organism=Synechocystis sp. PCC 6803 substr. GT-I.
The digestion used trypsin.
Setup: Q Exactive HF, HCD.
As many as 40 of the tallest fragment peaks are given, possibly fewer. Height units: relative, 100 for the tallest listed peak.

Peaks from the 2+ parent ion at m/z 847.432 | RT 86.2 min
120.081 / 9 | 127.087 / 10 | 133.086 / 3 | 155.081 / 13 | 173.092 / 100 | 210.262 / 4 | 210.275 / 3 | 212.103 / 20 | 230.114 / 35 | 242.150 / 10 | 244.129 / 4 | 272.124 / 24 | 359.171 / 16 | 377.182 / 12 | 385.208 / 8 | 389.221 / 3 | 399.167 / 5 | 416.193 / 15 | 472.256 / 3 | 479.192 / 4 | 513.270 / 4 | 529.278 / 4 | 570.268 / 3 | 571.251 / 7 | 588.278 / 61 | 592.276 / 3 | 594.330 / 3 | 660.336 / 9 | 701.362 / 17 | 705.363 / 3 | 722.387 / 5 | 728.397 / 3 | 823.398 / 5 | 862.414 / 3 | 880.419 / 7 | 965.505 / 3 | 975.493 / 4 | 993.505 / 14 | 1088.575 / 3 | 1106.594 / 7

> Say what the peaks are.
173.092  y2
230.114  y3
377.182  y4
588.278  y6
701.362  y7
272.124  b3
385.208  b4
513.270  b5
660.336  b6
823.398  b7
880.419  b8
993.505  b9
1106.594  b10
155.081  y2-18
212.103  y3-18
359.171  y4-18
571.251  y6-17
862.414  b8-18
975.493  b9-18
1088.575  b10-18
244.129  a3
965.505  a9
242.150  int(LQ)
389.221  int(LQF)
416.193  int(PNFG)
472.256  int(LPNF)
120.081  F immonium

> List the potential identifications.
DGVLQFYGLLPNFGPG - very strong, 99%

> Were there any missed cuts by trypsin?
Zero missed sites.

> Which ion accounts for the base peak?
The peak at m/z 173.092 is assigned to y2, which represents the last 2 residues (PG), charge 1+.

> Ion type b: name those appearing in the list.
b3, b4, b5, b6, b7, b8, b9 and b10.